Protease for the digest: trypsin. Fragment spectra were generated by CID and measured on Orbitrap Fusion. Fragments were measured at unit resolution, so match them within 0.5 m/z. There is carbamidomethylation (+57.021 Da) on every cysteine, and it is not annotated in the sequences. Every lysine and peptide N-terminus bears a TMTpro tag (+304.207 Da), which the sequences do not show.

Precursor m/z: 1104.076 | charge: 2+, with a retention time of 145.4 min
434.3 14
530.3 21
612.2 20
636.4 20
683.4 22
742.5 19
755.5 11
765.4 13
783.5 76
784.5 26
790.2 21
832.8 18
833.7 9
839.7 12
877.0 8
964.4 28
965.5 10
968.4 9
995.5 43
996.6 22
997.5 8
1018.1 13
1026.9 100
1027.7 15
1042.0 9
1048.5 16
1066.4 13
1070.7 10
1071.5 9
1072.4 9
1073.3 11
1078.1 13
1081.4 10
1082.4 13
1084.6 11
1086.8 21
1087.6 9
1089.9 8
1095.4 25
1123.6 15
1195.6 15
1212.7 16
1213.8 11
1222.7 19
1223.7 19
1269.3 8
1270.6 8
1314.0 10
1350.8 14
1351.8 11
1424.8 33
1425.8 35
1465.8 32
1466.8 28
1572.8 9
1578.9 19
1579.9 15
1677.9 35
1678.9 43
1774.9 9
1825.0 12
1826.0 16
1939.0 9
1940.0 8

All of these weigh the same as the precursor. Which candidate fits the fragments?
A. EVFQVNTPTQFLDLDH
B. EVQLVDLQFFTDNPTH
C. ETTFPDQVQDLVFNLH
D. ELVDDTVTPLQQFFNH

Candidate C, ETTFPDQVQDLVFNLH. Matched b and y ions per candidate: 2 for A, 1 for B, 17 for C and 1 for D.

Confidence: 0.99
Ions assigned: 434.3 b1, 530.3 y4, 636.4 b3, 742.5 y6, 755.5 a4, 765.4 b4-H2O, 783.5 b4, 784.5 b4 iso1, 995.5 b6, 996.6 b6 iso1, 1084.6 y9, 1123.6 b7, 1212.7 y10, 1213.8 y10 iso1, 1222.7 b8, 1350.8 b9, 1351.8 b9 iso1, 1424.8 y12, 1425.8 y12 iso1, 1465.8 b10, 1466.8 b10 iso1, 1578.9 b11, 1579.9 b11 iso1, 1677.9 b12, 1678.9 b12 iso1, 1825.0 b13, 1826.0 b13 iso1, 1939.0 b14, 1940.0 b14 iso1